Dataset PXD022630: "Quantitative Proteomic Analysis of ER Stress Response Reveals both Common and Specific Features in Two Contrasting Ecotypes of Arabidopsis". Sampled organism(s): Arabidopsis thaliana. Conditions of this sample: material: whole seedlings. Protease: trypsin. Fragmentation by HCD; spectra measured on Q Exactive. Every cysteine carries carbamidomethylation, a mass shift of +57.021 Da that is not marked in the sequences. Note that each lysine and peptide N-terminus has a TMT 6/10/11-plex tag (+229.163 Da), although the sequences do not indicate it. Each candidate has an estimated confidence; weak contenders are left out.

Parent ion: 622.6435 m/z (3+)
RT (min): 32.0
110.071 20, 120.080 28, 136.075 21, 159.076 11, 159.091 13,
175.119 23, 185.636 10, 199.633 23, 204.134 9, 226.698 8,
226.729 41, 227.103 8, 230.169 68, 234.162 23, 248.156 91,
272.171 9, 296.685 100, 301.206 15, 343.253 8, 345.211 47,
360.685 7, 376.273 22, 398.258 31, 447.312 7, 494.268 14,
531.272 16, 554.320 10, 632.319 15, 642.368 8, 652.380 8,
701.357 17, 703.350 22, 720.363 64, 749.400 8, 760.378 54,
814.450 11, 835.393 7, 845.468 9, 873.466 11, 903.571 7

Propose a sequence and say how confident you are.
- WDTAGLSADPETFAR (high, 99%)

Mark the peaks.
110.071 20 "?", 120.080 28 "F immonium", 136.075 21 "?", 159.076 11 "?", 159.091 13 "W immonium",
175.119 23 "y1", 185.636 10 "?", 199.633 23 "?", 204.134 9 "?", 226.698 8 "?",
226.729 41 "?", 227.103 8 "?", 230.169 68 "cleaved tag", 234.162 23 "?", 248.156 91 "?",
272.171 9 "?", 296.685 100 "?", 301.206 15 "?", 343.253 8 "?", 345.211 47 "?",
360.685 7 "y6++", 376.273 22 "?", 398.258 31 "?", 447.312 7 "?", 494.268 14 "y4",
531.272 16 "b2", 554.320 10 "?", 632.319 15 "b3", 642.368 8 "?", 652.380 8 "?",
701.357 17 "?", 703.350 22 "b4", 720.363 64 "y6", 749.400 8 "?", 760.378 54 "b5",
814.450 11 "?", 835.393 7 "y7", 845.468 9 "a6", 873.466 11 "b6", 903.571 7 "?"

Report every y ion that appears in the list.
y1, y4, y6 and y7.

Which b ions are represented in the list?
b2, b3, b4, b5 and b6.

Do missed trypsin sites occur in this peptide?
Count: 0.